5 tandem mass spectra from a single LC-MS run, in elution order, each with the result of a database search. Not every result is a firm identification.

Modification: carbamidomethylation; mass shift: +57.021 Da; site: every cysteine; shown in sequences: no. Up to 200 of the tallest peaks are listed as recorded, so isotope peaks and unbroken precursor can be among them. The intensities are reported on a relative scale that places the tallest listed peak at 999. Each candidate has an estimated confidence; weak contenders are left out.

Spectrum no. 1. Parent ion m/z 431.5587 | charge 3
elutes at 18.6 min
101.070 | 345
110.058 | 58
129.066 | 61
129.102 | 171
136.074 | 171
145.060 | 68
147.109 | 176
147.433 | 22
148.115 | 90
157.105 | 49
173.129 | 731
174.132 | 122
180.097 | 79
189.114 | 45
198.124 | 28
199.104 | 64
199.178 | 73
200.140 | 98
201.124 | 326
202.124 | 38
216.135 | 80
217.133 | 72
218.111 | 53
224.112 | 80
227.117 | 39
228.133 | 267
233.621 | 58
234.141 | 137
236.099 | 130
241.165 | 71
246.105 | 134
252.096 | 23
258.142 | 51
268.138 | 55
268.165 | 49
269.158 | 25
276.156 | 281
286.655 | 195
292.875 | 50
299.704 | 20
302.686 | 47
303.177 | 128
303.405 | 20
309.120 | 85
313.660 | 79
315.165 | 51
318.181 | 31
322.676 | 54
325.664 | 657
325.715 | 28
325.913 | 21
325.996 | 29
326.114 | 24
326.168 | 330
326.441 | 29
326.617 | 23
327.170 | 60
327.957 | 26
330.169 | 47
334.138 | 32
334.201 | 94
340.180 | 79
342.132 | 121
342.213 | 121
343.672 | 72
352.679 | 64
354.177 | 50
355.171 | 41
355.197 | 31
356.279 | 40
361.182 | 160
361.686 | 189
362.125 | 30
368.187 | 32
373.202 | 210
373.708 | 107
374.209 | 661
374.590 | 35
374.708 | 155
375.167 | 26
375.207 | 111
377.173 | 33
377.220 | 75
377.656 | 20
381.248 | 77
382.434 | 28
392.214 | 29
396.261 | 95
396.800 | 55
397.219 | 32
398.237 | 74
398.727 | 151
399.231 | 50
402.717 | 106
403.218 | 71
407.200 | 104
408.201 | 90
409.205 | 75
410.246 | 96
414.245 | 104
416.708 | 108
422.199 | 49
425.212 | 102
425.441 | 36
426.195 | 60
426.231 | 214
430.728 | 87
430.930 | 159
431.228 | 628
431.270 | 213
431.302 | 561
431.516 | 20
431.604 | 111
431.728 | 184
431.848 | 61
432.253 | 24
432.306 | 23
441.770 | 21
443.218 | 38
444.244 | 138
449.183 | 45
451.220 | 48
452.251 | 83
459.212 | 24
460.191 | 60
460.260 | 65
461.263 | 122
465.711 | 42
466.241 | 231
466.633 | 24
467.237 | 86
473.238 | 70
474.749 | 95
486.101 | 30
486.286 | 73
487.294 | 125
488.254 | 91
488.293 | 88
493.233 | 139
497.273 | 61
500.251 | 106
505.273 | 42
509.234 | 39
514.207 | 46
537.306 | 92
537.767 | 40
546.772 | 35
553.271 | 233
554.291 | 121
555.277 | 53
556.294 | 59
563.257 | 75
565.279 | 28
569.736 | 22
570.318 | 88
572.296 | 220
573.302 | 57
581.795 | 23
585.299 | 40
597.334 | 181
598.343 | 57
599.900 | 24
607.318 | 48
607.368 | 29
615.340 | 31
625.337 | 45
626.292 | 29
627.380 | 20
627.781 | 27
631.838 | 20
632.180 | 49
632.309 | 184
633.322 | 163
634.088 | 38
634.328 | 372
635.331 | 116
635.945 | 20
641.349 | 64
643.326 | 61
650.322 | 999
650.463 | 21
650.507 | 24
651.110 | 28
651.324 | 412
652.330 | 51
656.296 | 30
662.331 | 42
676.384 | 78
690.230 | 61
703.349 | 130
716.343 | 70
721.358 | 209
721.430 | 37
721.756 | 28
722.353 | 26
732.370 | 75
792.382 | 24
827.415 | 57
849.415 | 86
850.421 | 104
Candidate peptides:
  SLGSVQAPSYGAR	90%
Mods: none
Elemental formula: C55H89N17O19
Backbone bonds with an ion: 9 of 12
Peak labels:
ion	m/z
Q immonium	101.070
internal GA	129.066
Y immonium	136.074
internal GS	145.060
a2	173.129
a2 13C	174.132
b2	201.124
y4++	233.621
b3	258.142
y5-H2O++	268.138
y3	303.177
internal SVQ	315.165
y6++	325.664
y7-NH3++	352.679
y7++	361.182
y8-NH3++	416.708
y8++	425.212
b5-H2O	426.231
b5	444.244
y4	466.241
y9++	474.749
y11-H2O++	537.767
y11++	546.772
y5	553.271
b6-H2O	554.291
b6-NH3	555.277
b6	572.296
b6 13C	573.302
a7	615.340
b7-H2O	625.337
y6-H2O	632.309
b7	643.326
y6	650.322
y7-H2O	703.349
y7	721.358
b9	827.415
y8	849.415
Probably co-isolated: GGIM[+15.9949]LPEK, 2+, precursor 430.73. Ions: b3 228.133, y2 276.156, b4 375.167, y4 486.286, b5 488.254, b6 585.299, y5 633.322

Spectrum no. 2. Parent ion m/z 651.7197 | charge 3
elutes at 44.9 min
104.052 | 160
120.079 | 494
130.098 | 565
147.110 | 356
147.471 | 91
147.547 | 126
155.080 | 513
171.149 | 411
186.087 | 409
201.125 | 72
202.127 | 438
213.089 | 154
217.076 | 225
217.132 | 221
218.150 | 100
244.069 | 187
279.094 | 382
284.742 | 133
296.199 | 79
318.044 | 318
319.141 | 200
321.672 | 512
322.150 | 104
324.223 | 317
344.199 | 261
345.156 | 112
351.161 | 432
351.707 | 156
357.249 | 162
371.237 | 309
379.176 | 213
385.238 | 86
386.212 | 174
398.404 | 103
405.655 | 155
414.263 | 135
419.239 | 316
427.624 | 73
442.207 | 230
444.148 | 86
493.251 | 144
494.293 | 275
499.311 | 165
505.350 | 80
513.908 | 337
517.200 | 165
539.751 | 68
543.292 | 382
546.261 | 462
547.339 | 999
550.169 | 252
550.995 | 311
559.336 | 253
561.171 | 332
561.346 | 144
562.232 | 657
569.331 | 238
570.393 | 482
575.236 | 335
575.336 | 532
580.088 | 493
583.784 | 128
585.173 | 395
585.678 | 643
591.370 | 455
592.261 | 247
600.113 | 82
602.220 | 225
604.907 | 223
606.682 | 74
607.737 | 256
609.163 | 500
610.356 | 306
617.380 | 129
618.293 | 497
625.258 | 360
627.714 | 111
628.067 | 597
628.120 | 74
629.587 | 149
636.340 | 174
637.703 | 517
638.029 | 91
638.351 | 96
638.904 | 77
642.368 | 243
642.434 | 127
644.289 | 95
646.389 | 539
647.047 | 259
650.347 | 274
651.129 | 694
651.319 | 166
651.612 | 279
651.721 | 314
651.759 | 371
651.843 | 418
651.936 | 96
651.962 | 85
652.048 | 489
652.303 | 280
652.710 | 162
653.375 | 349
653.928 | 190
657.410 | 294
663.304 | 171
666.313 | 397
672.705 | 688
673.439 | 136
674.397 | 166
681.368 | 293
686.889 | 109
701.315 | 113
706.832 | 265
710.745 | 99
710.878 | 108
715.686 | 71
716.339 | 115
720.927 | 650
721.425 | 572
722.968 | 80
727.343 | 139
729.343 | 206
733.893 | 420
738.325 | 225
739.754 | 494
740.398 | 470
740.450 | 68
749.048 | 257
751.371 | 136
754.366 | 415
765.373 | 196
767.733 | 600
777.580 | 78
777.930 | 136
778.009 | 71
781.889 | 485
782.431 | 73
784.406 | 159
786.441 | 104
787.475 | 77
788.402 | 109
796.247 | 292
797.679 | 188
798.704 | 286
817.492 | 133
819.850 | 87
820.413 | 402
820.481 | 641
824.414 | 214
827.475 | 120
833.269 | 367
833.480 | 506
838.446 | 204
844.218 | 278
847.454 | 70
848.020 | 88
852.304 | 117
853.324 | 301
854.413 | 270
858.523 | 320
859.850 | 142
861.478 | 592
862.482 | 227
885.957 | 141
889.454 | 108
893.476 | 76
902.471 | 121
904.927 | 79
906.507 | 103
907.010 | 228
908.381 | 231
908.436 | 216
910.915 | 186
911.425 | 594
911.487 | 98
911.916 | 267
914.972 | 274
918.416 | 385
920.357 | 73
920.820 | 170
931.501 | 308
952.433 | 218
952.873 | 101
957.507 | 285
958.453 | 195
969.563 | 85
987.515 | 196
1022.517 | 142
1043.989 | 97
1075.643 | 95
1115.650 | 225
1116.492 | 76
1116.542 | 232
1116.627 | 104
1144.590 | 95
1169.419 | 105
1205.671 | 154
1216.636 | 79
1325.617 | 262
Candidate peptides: not identified

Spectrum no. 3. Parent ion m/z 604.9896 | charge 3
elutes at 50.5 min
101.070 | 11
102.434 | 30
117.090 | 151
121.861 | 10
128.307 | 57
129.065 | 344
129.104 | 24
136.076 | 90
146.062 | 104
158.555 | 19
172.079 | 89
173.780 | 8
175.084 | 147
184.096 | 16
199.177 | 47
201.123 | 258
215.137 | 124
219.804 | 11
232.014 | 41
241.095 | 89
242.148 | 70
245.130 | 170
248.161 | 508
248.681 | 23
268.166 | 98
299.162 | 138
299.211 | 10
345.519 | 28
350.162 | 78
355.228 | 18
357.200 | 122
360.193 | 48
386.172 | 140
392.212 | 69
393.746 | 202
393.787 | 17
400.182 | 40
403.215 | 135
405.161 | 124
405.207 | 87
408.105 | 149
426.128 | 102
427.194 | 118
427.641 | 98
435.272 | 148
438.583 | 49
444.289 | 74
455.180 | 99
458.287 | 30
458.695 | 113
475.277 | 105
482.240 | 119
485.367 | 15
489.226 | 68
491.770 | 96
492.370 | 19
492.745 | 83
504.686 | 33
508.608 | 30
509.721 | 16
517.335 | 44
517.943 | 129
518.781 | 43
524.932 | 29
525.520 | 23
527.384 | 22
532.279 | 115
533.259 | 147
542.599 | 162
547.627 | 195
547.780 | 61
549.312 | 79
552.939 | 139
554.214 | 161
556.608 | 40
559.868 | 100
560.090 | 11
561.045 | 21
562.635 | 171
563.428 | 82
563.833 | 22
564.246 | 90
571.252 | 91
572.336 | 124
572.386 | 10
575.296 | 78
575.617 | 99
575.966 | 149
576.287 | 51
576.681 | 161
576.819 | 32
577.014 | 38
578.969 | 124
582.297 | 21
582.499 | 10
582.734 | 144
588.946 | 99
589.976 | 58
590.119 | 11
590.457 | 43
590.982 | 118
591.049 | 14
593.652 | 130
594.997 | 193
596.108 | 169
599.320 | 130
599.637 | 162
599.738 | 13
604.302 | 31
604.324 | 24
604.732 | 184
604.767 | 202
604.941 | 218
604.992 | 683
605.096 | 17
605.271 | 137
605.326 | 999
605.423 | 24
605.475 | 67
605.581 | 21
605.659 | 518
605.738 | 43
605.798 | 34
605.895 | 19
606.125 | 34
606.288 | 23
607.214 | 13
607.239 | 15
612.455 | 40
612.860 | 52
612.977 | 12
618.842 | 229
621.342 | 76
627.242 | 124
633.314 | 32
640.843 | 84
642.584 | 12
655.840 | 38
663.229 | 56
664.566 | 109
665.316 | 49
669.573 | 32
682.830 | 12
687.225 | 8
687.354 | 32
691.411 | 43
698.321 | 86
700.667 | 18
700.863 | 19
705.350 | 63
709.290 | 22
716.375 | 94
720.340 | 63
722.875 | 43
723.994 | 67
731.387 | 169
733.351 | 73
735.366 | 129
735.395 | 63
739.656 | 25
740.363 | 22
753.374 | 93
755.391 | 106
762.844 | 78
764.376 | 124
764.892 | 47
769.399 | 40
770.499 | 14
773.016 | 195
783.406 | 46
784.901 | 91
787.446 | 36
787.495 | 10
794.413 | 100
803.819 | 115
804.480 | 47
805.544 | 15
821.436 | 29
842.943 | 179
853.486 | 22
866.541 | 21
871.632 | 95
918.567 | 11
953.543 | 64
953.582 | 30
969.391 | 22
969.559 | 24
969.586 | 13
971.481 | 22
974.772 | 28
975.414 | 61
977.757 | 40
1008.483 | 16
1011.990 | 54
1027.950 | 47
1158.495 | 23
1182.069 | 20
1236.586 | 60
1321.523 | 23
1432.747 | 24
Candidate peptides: unidentified

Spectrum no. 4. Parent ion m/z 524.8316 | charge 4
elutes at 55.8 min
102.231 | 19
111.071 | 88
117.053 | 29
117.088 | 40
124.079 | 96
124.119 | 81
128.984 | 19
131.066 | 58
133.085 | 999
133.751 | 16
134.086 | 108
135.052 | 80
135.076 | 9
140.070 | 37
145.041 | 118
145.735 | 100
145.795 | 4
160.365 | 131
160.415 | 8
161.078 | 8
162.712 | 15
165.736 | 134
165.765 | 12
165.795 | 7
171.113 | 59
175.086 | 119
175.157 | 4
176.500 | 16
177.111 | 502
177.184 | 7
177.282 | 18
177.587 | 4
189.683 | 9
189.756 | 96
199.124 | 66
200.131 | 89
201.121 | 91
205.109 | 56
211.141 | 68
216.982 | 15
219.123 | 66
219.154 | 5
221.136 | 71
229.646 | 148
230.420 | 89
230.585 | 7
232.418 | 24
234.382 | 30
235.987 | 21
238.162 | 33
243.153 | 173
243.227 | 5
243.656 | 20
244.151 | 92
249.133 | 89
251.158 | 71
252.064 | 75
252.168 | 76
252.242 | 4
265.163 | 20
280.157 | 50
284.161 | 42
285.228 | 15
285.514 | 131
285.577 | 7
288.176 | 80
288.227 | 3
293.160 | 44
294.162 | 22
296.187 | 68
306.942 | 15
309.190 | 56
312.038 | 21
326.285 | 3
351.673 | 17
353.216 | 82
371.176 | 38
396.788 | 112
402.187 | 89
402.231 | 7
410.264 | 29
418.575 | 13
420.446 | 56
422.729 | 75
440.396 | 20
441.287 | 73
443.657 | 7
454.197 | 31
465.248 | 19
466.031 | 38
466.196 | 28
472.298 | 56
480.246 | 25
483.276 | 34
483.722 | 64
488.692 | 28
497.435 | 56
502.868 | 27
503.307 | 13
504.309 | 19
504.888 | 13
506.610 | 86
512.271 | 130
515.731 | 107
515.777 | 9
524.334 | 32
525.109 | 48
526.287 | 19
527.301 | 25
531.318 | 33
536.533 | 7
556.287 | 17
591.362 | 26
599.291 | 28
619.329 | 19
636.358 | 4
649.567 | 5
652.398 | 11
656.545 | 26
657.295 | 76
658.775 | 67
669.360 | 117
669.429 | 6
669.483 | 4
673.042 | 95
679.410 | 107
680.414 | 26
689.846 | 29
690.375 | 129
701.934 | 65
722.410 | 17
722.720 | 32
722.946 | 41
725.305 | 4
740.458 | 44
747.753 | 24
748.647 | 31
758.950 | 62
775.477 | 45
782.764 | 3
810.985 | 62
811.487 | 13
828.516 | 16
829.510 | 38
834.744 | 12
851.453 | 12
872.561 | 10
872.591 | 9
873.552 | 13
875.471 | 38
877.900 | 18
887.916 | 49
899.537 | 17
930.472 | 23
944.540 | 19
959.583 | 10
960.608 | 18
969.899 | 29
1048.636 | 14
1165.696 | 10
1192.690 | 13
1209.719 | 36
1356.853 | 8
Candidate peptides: no confident match

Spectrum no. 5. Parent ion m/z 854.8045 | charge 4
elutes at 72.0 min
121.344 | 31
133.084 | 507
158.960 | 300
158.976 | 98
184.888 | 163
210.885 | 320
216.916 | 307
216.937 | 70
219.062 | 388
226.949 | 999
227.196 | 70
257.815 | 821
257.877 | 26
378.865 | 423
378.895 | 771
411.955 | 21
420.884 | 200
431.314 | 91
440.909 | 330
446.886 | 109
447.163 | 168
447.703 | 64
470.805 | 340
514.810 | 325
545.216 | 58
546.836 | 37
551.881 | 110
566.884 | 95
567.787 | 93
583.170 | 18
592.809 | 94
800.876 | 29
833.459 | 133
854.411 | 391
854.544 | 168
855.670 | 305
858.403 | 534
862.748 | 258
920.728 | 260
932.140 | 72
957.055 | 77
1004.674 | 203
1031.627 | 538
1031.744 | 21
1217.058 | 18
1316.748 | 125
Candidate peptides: no confident match

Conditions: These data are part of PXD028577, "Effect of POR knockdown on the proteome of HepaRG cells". Sample from Homo sapiens. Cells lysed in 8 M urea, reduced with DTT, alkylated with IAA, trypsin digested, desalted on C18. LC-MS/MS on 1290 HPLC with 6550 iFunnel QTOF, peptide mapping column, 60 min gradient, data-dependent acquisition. Sample details: strain: HepaRG; material: differentiated HepaRG cells. The protease here was trypsin. Spectrometer: 6550 iFunnel Q-TOF LC/MS.